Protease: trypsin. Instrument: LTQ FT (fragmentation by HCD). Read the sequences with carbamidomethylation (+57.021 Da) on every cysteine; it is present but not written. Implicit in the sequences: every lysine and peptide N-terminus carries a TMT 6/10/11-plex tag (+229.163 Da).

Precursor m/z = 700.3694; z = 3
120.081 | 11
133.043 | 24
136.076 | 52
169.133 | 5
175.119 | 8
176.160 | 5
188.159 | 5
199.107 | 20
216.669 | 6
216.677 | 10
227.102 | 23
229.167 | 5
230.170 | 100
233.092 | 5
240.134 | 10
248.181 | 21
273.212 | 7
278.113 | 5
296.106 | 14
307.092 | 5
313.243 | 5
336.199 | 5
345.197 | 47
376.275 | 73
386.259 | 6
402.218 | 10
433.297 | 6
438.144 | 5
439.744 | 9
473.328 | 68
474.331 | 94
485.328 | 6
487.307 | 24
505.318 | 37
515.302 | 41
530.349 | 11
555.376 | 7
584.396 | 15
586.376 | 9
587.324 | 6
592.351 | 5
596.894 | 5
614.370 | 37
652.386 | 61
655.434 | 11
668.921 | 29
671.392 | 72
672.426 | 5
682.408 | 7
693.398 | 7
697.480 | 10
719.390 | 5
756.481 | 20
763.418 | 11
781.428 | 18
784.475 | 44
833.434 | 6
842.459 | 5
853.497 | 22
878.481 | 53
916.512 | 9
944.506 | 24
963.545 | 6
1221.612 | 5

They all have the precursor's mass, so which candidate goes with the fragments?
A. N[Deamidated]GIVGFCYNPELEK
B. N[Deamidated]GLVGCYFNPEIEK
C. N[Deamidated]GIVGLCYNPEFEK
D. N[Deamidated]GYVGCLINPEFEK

Option: C; peptide: N[Deamidated]GIVGLCYNPEFEK. Matches among the b and y ions: 7 for A, 7 for B, 14 for C and 9 for D.

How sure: 0.99
Explained peaks: F immonium at 120.081 | C(cam) immonium at 133.043 | Y immonium at 136.076 | int PE-CO at 199.107 | int PE at 227.102 | intact tag at 230.170 | int YN at 278.113 | b1 at 345.197 | y1 at 376.275 | b2 at 402.218 | int CYN at 438.144 | y5++ at 439.744 | a3 at 487.307 | y2 at 505.318 | b3 at 515.302 | a4 at 586.376 | b4 at 614.370 | y3 at 652.386 | b5 at 671.392 | a6 at 756.481 | y4-H2O at 763.418 | y4 at 781.428 | b6 at 784.475 | y5 at 878.481 | a7 at 916.512 | b7 at 944.506 | b9 at 1221.612